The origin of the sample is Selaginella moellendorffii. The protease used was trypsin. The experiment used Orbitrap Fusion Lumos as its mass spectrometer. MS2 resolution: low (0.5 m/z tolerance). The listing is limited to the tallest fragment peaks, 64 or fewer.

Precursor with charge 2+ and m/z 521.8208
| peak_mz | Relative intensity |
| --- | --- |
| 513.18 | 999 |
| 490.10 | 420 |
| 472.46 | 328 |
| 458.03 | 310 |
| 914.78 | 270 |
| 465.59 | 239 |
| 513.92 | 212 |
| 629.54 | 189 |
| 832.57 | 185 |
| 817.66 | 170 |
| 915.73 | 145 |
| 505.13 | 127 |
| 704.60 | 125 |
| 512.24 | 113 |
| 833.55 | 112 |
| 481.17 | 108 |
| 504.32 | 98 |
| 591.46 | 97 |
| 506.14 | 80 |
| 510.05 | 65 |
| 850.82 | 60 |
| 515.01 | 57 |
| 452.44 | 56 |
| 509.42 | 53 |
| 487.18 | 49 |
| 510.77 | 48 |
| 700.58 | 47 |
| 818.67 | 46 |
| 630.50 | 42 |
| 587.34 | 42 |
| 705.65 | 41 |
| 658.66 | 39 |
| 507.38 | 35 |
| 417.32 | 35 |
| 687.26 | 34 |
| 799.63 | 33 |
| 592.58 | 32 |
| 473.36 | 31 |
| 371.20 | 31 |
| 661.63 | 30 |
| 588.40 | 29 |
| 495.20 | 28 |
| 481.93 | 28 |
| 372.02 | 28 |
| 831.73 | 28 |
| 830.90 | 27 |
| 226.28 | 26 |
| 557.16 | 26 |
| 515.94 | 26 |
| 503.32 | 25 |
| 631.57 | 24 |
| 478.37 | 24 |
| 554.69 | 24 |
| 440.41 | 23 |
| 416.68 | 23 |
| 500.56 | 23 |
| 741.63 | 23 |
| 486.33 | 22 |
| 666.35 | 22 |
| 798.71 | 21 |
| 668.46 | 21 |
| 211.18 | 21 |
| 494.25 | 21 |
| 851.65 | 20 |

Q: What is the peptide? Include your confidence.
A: KPLIIM[Oxidation]SPK
Est. probability: 95%

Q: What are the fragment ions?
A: 452.44 [b4], 458.03 [y8^2+], 478.37 [y4], 513.18 [p-H2O^2+], 591.46 [y5], 592.58 [y5 13C], 704.60 [y6], 705.65 [y6 13C], 817.66 [y7], 818.67 [y7 13C], 914.78 [y8], 915.73 [y8 13C]

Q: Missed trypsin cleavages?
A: No missed cleavages.